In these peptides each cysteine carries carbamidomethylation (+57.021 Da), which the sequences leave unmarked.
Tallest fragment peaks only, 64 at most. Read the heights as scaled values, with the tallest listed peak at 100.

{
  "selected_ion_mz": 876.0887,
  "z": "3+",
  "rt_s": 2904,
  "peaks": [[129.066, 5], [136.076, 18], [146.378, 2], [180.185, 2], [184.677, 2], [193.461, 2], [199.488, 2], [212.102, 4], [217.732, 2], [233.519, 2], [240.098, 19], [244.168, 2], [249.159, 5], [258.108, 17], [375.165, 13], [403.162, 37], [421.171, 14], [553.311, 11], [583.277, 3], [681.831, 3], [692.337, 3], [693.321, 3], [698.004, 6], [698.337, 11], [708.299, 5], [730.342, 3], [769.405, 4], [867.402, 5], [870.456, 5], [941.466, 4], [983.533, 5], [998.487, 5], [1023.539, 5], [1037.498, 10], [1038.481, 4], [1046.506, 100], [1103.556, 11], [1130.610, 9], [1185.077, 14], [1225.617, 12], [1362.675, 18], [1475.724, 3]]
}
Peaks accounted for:
* 136.076 = Y immonium
* 212.102 = internal-PN
* 240.098 = b2-H2O
* 258.108 = b2
* 403.162 = b3-H2O
* 421.171 = b3
* 553.311 = y4
* 681.831 = y11^2+
* 730.342 = internal-PNEEFL
* 1023.539 = y8
* 1037.498 = y17-H2O^2+
* 1046.506 = y17^2+
* 1225.617 = y10
* 1362.675 = y11
* 1475.724 = y12
Candidate sequences:
- EQYIPNEEFLHSDLLEDSKYR picked at isotope +1, 90%
Calculated mass: 2624.2395 Da
Cleavages seen: 8 of 20
Measured neutral mass: 2625.244 Da (M+1 peak)

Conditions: Sample from Homo sapiens. The peptides result from digestion with trypsin. Fragment ions were generated by HCD.